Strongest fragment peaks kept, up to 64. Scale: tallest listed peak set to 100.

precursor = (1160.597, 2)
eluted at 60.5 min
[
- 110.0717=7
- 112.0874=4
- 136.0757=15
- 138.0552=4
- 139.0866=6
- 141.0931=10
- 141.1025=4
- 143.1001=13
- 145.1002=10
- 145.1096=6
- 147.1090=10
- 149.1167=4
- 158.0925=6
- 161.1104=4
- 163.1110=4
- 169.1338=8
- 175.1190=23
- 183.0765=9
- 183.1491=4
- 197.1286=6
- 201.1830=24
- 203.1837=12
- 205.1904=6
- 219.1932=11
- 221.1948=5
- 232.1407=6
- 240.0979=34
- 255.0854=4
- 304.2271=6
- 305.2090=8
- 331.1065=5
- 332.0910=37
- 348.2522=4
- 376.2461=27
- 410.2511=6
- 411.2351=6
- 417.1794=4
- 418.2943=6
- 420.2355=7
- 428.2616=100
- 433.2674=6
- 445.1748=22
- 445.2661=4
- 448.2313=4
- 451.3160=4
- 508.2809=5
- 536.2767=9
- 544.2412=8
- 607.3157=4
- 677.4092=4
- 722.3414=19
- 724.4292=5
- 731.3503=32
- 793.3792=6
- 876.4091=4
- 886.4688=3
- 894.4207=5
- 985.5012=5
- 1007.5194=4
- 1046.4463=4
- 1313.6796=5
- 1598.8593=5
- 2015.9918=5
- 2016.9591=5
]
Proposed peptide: [+304.2054]-AC[+57.0215]ADATLSQITNNIDPVGR
Certainty: 99%
Close rivals: n/a
Mods: an iTRAQ 8-plex tag on the N-terminus and carbamidomethylation on C2
Formula: C89[13C]7H162N29[15N]O34S
Intensity explained: 40%
Cleavages seen: 11 of 18
Protein: Guanine nucleotide-binding protein G(I)/G(S)/G(T) subunit beta-1 (GNB1, P62873)
Species: Homo sapiens
Fragment annotation: y1 = 175.1190 | y2 = 232.1407 | y4 = 428.2616 | y9 = 985.5012 | y12 = 1313.6796 | y15 = 1598.8593 | b1 = 376.2461 | b2 = 536.2767 | b3 = 607.3157 | b4 = 722.3414 | b5 = 793.3792 | b6 = 894.4207 | b7 = 1007.5194 | y1-NH3 = 158.0925 | y4-H2O = 410.2511 | y4-NH3 = 411.2351 | b6-H2O = 876.4091 | a1 = 348.2522 | a2 = 508.2809 | Imm-R-NH3 = 112.0874 | whole tag = 305.2090

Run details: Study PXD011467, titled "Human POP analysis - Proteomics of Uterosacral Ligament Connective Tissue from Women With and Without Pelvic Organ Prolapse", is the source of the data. In terms of species, the sample is from Homo sapiens. Sample details: material: uterosacral ligament connective tissue. Proteins were subjected to digestion with trypsin. The measurements were made on Q Exactive.